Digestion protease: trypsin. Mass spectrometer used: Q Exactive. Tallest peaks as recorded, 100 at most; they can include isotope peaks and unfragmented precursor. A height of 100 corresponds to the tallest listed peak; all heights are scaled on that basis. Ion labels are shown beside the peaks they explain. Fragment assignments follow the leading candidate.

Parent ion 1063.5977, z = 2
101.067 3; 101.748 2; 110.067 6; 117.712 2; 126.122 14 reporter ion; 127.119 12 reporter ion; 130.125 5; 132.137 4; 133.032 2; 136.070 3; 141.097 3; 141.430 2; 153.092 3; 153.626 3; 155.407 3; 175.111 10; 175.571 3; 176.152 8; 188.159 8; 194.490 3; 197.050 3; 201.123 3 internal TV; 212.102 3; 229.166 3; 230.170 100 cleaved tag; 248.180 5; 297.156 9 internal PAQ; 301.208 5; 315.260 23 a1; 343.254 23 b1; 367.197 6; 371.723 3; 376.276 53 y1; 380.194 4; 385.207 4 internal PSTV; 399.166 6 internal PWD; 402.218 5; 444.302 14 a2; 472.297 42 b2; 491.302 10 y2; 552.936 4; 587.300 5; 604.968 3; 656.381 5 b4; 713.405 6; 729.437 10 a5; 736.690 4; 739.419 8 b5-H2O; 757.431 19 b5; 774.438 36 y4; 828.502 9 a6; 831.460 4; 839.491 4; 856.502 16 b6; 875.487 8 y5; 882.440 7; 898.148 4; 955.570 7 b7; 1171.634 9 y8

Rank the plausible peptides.
(tmt)-IEPSTVVPAQTPWDK(tmt) [99%]

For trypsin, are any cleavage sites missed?
Zero.

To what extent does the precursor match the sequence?
Compared with the calculated m/z (1063.5985), the error amounts to -0.8 ppm.

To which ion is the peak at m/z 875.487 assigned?
The ion y5 accounts for m/z 875.487: the last 5 residues (TPWDK), charge 1+.